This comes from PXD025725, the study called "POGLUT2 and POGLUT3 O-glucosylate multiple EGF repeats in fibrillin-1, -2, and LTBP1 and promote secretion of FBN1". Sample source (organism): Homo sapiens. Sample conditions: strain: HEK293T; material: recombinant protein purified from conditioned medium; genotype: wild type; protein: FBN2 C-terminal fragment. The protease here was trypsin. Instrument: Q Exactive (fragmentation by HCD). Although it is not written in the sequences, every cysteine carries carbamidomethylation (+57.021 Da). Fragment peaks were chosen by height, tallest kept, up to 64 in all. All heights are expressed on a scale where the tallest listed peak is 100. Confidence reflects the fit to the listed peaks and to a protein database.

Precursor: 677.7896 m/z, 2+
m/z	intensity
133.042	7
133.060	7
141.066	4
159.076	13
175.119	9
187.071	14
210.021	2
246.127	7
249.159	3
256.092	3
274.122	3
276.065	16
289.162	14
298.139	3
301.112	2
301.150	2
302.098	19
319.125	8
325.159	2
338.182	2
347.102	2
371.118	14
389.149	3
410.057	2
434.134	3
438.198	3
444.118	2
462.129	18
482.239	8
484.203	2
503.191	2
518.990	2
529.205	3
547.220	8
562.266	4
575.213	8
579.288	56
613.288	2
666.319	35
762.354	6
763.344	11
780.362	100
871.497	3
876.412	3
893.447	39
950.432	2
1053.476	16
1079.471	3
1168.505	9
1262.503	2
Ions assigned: y1 at 175.119, y2 at 338.182, y4 at 482.239, y5 at 579.288, y6 at 666.319, y7 at 780.362, y8 at 893.447, y9 at 1053.476, y10 at 1168.505, b2 at 187.071, b3 at 302.098, b4 at 462.129, b5 at 575.213, y5-NH3 at 562.266, y7-H2O at 762.354, y7-NH3 at 763.344, y8-NH3 at 876.412, b4-H2O at 444.118, a2 at 159.076, a4 at 434.134, a5 at 547.220, internal CI-CO at 246.127, internal CI at 274.122, internal DC at 276.065, internal ADC at 347.102, internal DCI at 389.149, internal DCIN at 503.191, C(cam) immonium at 133.042
Leading candidate: N[Deamidated]ADCINSPGSYR
Conf.: high
Modifications: deamidation on N1
Matched intensity: 83%
Bond coverage: 9 of 11
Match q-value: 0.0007
Protein match: Fibrillin-2 (FBN2, P35556)
Position in protein: 1864-1875
Protein's organism: Homo sapiens
Neutral mass: 1353.565 Da